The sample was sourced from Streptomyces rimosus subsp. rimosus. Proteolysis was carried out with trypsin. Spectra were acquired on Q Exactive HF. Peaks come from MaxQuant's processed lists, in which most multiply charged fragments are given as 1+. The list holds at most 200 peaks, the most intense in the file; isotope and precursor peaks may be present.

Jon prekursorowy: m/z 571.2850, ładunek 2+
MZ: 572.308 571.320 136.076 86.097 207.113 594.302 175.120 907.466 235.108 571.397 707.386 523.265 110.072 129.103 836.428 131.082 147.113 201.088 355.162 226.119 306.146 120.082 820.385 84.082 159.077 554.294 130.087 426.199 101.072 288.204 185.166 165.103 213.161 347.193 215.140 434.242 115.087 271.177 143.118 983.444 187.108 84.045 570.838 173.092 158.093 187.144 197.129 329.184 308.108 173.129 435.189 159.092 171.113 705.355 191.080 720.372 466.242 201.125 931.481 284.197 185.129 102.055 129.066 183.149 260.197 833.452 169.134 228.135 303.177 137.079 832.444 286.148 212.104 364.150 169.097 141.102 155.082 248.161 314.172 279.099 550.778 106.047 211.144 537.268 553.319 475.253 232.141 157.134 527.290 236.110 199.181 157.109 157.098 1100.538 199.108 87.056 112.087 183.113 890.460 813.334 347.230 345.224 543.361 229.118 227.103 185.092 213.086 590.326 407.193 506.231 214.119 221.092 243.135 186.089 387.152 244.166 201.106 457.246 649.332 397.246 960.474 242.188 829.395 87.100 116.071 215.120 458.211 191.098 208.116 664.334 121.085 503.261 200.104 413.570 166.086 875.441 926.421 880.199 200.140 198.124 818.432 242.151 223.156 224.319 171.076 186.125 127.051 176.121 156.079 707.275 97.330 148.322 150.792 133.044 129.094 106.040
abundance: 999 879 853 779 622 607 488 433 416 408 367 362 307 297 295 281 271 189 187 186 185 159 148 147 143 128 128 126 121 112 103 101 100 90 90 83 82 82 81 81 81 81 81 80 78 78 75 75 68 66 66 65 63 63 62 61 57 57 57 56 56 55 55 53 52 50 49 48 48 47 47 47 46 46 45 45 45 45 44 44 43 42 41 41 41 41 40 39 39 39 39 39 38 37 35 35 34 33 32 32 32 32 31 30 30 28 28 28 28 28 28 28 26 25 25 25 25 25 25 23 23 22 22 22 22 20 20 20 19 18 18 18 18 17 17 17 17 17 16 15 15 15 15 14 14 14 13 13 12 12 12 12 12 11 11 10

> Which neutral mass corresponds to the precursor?
Neutral mass: 1140.555 Da; formula: (m/z − 1.00728) × 2.

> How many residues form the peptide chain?
The peptide has 11 residues.

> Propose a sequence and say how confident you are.
AYAEIAGYAGR
Probability: 99%

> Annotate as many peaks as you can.
imm. E-H2O at 84.045; imm. L/I at 86.097; imm. L/I isotope at 87.100; AG-CO internal at 101.072; imm. E at 102.055; imm. R-NH3 at 112.087; AG internal at 129.066; imm. Y at 136.076; imm. Y isotope at 137.079; y1-H2O at 157.109; IA-CO internal at 157.134; y1-NH3 at 158.093; AE-CO internal at 173.092; y1 at 175.120; y1 isotope at 176.121; IA internal at 185.129; AE internal at 201.088; a2 at 207.113; a2 isotope at 208.116; EI-CO internal at 215.140; GY internal at 221.092; y2 at 232.141; b2 at 235.108; b2 isotope at 236.110; IAG internal at 242.151; EI internal at 243.135; y3 at 303.177; b3 at 306.146; AEI internal at 314.172; YAE internal at 364.150; a4 at 407.193; b4 at 435.189; y4 at 466.242; y5 at 523.265; y6 at 594.302; y7 at 707.386; y8 at 836.428; y9 at 907.466

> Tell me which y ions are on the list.
y1, y2, y3, y4, y5, y6, y7, y8 and y9.

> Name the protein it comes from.
Actinorhodin polyketide putative beta-ketoacyl synthase 1 (SRIMR7_02395, A0ABY3YSM3), residues 263 to 273.

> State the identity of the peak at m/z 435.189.
What appears at m/z 435.189 is b4, namely the first 4 residues (AYAE), charge 1+.